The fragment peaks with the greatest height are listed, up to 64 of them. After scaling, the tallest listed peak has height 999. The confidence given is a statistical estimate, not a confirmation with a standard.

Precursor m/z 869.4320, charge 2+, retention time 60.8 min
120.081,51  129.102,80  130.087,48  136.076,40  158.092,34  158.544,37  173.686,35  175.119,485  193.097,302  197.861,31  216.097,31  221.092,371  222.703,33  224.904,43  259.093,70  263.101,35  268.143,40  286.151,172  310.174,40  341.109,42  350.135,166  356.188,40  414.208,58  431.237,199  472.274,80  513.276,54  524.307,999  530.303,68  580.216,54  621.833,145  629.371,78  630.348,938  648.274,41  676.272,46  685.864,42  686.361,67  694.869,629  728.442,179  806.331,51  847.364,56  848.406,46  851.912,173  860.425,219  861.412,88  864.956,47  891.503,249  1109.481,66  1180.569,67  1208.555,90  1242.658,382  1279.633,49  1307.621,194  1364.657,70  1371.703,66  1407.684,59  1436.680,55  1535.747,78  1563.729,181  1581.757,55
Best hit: GYEEPDRYVVVGAQR (0.99)
Mods: none; Mass error: +0.7 ppm; Backbone bonds with an ion: 11 of 14; Protein: Transferrin receptor protein 1 (Tfrc, Q62351); Protein positions: 397-411; Measured neutral mass: 1736.849 Da
Ions assigned: {"Y immonium": 136.076, "y1-NH3": 158.092, "y1": 175.119, "a2": 193.097, "b2": 221.092, "EE internal": 259.093, "y2-NH3": 286.151, "b3": 350.135, "y4-NH3": 414.208, "y4": 431.237, "y5-NH3": 513.276, "y9++": 524.307, "y5": 530.303, "y11-NH3++": 621.833, "y6": 629.371, "y11++": 630.348, "y12-H2O++": 685.864, "y12-NH3++": 686.361, "y12++": 694.869, "y7": 728.442, "b7": 847.364, "p-H2O++": 860.425, "y8": 891.503, "b9": 1109.481, "a10": 1180.569, "b10": 1208.555, "y11-NH3": 1242.658, "a11": 1279.633, "b11": 1307.621, "b12": 1364.657, "y12-NH3": 1371.703, "a14": 1535.747, "b14": 1563.729}

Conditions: Source species: Mus musculus. Recorded for this sample: genotype: wild type. Protease used: trypsin. Spectra were acquired by HCD fragmentation.